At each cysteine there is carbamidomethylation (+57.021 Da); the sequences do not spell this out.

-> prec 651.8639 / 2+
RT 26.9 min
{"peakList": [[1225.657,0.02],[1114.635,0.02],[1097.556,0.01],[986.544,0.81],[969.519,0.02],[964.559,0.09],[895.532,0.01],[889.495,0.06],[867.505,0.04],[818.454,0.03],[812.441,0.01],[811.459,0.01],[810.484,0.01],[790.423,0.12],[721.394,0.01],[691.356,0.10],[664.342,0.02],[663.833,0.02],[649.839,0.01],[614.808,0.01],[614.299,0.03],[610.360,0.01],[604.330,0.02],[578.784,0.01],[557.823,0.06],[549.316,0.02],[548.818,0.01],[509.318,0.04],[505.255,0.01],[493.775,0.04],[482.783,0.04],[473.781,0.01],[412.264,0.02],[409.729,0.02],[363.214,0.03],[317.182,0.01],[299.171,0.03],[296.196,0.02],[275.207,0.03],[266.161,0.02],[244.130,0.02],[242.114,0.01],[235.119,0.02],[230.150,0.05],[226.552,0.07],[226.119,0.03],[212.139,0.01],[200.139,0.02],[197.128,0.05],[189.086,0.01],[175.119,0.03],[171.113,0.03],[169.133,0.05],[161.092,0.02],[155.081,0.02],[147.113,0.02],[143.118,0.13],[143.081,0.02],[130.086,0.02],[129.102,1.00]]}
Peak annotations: 175.119 [y1 +R] | 505.255 [y4 +CAV] | 691.356 [y6 +SV] | 790.423 [y7 +V] | 889.495 [y8 +V] | 986.544 [y9 +P] | 493.775 [y9^2+] | 1114.635 [y10 +K] | 557.823 [y10^2+] | 189.086 [b2 +ST] | 317.182 [b3 +K] | 969.519 [y9-17] | 548.818 [y10-18^2+] | 299.171 [b3-18] | 161.092 [a2] | 296.196 [int. PVV]
Top hit: STKPVVSVCAVR [very strong]
Modifications: only the fixed ones
Chemical formula: C55H99N17O17S
Theoretical neutral mass: 1301.7126 Da
Share of listed intensity explained: 39%
Protein: GTPase (Ferpe_0985, H9UC52)
Protein's organism: Fervidobacterium pennivorans
Precursor neutral mass: 1301.713 Da
Specificity: one end was not made by the enzyme
Residues the ladder does not order: S1-T2, S7-V8, C9-V11

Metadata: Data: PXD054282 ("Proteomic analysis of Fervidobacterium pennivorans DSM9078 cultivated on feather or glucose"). Organism: Fervidobacterium pennivorans DSM 9078. The sample: strain: DSM 9078; genome: CP003260. The proteins underwent trypsin digestion. What were the spectra measured on? Orbitrap Exploris 480.